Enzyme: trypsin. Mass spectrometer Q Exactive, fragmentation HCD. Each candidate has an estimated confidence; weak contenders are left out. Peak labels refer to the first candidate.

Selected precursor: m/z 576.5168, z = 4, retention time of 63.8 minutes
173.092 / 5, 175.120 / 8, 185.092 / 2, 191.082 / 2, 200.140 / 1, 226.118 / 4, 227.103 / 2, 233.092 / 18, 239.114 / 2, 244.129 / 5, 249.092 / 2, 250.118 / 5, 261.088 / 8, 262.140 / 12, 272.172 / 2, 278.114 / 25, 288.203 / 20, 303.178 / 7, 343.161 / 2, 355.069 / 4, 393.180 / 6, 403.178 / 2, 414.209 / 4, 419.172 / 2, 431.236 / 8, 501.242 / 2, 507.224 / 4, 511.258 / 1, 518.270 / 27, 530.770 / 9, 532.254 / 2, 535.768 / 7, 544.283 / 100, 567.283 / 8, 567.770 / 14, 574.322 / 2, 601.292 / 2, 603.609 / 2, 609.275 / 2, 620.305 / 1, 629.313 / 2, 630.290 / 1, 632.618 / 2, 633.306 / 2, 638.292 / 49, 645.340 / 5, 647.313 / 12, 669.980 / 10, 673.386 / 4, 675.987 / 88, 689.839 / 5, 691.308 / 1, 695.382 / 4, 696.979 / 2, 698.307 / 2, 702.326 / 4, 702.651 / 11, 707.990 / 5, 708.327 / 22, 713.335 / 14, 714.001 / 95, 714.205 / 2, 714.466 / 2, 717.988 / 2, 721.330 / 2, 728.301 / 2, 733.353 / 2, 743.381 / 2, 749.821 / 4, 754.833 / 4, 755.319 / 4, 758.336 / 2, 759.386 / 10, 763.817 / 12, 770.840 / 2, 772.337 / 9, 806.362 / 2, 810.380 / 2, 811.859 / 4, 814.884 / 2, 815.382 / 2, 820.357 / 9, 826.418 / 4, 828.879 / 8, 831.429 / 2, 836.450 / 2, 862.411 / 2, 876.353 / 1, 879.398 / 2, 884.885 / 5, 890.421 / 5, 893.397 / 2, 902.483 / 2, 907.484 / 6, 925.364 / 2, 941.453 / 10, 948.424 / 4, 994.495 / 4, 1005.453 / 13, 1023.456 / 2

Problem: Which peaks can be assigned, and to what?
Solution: 175.120 y1 | 303.178 y2 | 431.236 y3 | 518.270 y4 | 647.313 y5 | 831.429 y7 | 994.495 y8 | 713.335 y11^2 | 770.840 y12^2 | 609.275 y14^3 | 638.292 y15^3 | 675.987 y16^3 | 714.001 y17^3 | 278.114 b2 | 772.337 b12^2 | 828.879 b13^2 | 893.397 b14^2 | 414.209 y3-17 | 501.242 y4-17 | 630.290 y5-17 | 743.381 y6-17 | 567.283 y9-17^2 | 948.424 y15-17^2 | 261.088 b2-17 | 728.301 b11-17^2 | 763.817 b12-17^2 | 820.357 b13-17^2 | 884.885 b14-17^2 | 250.118 a2

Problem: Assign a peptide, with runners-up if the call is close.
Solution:
1. YNISREDC[Carbamidomethyl]DRYALQ[Deamidated]SQQR [99%]